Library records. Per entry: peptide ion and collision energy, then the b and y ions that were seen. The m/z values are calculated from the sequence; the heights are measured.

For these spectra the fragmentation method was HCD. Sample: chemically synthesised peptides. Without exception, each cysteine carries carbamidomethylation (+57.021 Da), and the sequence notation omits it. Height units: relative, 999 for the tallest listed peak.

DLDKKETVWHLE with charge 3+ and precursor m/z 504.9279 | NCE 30
[
148.060[816] y1
229.118[326] b2
261.145[347] y2
342.179[82] y5^2+
344.145[61] b3
365.193[102] b6^2+
398.203[285] y3
521.272[102] y8^2+
584.283[673] y4
585.319[367] y9^2+
600.335[61] b5
626.820[897] b10^2+
642.833[999] y10^2+
683.351[347] y5
784.399[143] y6
830.425[102] b7
913.441[122] y7
1041.536[61] y8
]

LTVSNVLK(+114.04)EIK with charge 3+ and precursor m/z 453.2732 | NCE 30
[
147.113[250] y1
215.139[300] b2
260.197[210] y2
314.207[20] b3
316.192[10] y4^2+
372.734[70] y5^2+
389.239[150] y3
401.239[30] b4
422.269[40] y6^2+
515.282[100] b5
522.806[130] y8^2+
572.340[70] y9^2+
614.351[160] b6
622.864[50] y10^2+
631.377[999] y4
744.461[759] y5
843.530[180] y6
957.573[160] y7
1044.605[440] y8
]

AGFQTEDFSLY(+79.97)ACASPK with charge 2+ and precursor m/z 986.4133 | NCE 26
[
147.113[30] y1
244.166[250] y2
276.134[320] b3
331.198[250] y3
402.235[60] y4
404.193[280] b4
505.241[110] b5
562.265[250] y5
633.302[310] y6
634.283[160] b6
749.310[210] b7
848.850[70] y14^2+
876.332[410] y7
896.378[200] b8
922.384[160] y15^2+
989.416[320] y8
1076.448[999] y9
1223.517[450] y10
1338.544[559] y11
1339.524[200] b11
1467.586[280] y12
1568.634[509] y13
]

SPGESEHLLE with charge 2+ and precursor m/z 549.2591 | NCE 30
[
148.060[270] y1
185.092[380] b2
242.114[120] b3
261.145[450] y2
362.648[440] b7^2+
371.156[150] b4
419.190[749] b8^2+
475.733[240] b9^2+
505.743[999] y9^2+
511.287[120] y4
587.231[40] b6
640.330[30] y5
724.290[460] b7
727.362[190] y6
837.374[380] b8
856.405[80] y7
913.426[579] y8
950.458[80] b9
1010.479[40] y9
]

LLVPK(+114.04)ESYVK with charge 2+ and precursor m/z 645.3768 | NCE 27
[
147.113[30] y1
227.175[659] b2
326.244[100] b3
482.759[999] y7^2+
496.277[20] y4
532.293[450] y8^2+
588.835[10] y9^2+
625.319[20] y5
867.457[20] y6
964.510[839] y7
1063.578[180] y8
]

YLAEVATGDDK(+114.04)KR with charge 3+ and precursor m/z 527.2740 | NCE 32
[
175.119[200] y1
277.155[210] b2
303.214[40] y2
330.693[30] y4^2+
348.192[40] b3
416.717[70] y6^2+
467.241[240] y7^2+
502.760[340] y8^2+
545.352[90] y3
552.294[450] y9^2+
616.815[250] y10^2+
652.334[999] y11^2+
660.379[110] y4
708.876[200] y12^2+
775.406[80] y5
832.427[360] y6
933.475[360] y7
1004.512[330] y8
1103.580[60] y9
]

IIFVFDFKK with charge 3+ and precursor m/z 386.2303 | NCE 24
[
147.113[50] y1
211.642[100] y3^2+
227.175[170] b2
275.208[70] y2
342.689[40] y5^2+
374.244[50] b3
392.224[80] y6^2+
422.276[180] y3
465.758[340] y7^2+
473.312[10] b4
522.300[110] y8^2+
537.303[160] y4
684.372[999] y5
783.440[400] y6
930.508[100] y7
]

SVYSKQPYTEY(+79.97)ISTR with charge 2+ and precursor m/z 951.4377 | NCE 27
[
175.119[20] y1
187.108[30] b2
276.167[10] y2
350.171[60] b3
363.199[30] y3
437.203[80] b4
476.283[10] y4
565.298[130] b5
693.357[450] b6
719.312[50] y5
733.340[110] y11^2+
776.856[130] y12^2+
790.409[10] b7
848.355[30] y6
858.387[230] y13^2+
949.403[80] y7
953.473[30] b8
1112.466[50] y8
1209.519[999] y9
1337.577[50] y10
1465.672[30] y11
1552.704[20] y12
]

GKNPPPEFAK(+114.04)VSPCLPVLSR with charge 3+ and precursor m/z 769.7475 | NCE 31
[
175.119[70] y1
186.124[539] b2
262.151[50] y2
286.182[20] y5^2+
300.167[370] b3
375.235[40] y3
397.219[40] b4
471.266[350] y8^2+
494.272[60] b5
514.781[130] y9^2+
571.356[529] y5
590.809[80] b10^2+
640.343[80] b11^2+
683.859[70] b12^2+
684.440[80] y6
720.367[80] b7
732.386[40] b13^2+
844.471[110] y7
867.436[50] b8
907.485[160] y15^2+
938.473[90] b9
941.524[999] y8
956.011[699] y16^2+
1004.538[999] y17^2+
1023.546[60] b18^2+
1028.556[709] y9
1061.559[60] y18^2+
1127.624[230] y10
1180.611[40] b10
1279.679[40] b11
1440.799[30] y12
]

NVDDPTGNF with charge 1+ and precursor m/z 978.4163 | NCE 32
[
166.086[20] y1
214.119[230] b2
280.129[60] y2
329.146[60] b3
337.151[90] y3
438.198[60] y4
444.173[190] b4
535.251[999] y5
541.225[30] b5
642.273[70] b6
650.278[90] y6
699.294[70] b7
813.337[60] b8
]

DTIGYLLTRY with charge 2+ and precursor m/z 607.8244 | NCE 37
[
217.082[210] b2
330.166[20] b3
338.182[50] y2
387.187[70] b4
439.230[130] y3
552.314[270] y4
665.398[400] y5
828.461[230] y6
885.483[999] y7
998.567[160] y8
]

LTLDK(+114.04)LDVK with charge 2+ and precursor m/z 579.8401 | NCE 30
[
147.113[180] y1
215.139[410] b2
246.181[400] y2
361.208[140] y3
416.232[10] y6^2+
443.250[40] b4
472.774[290] y7^2+
474.292[120] y4
523.298[210] y8^2+
685.388[80] b5
716.430[260] y5
831.457[689] y6
913.499[100] b7
944.541[999] y7
1012.567[40] b8
1045.589[380] y8
]